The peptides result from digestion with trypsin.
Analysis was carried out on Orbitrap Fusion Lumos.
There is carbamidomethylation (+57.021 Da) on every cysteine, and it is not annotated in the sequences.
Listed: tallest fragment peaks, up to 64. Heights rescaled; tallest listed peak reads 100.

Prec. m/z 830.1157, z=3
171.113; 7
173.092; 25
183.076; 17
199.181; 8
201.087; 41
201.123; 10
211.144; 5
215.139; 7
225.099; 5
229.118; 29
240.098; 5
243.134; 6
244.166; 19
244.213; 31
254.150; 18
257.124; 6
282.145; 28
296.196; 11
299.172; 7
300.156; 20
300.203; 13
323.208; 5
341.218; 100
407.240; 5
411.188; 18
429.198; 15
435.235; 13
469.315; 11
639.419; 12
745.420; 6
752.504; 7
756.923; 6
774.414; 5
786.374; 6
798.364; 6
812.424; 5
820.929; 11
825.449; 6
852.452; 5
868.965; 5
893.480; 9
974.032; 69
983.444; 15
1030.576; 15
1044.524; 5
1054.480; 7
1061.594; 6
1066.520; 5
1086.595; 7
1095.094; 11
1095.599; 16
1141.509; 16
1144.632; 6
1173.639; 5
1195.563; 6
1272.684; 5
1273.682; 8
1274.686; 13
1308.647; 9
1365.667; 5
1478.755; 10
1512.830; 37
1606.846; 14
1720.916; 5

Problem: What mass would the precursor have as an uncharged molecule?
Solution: That works out to 2487.325 Da: (m/z − 1.00728) × 3.

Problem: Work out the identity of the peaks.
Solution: y3++ at 171.113, a2 at 173.092, b2-H2O at 183.076, b2 at 201.087, int LS at 201.123, int LP at 211.144, int EL-CO at 215.139, int SH at 225.099, int VE at 229.118, int EL at 243.134, y2 at 244.166, b3-H2O at 282.145, b3 at 300.156, y3-H2O at 323.208, y3 at 341.218, b4-H2O at 411.188, b4 at 429.198, int PLSH at 435.235, y4 at 469.315, y6 at 639.419, y7 at 752.504, y13++ at 756.923, y14++ at 825.449, y15++ at 868.965, y17++ at 974.032, y18++ at 1030.576, y19++ at 1095.094, y19++ 13C at 1095.599, y20++ at 1144.632, b13 at 1478.755, y13 at 1512.830

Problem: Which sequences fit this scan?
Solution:
1. EAVELPLSHPELYEEIGIKPPK: 99%

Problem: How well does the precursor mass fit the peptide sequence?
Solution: We calculate m/z 830.1160, so the error is -0.3 ppm.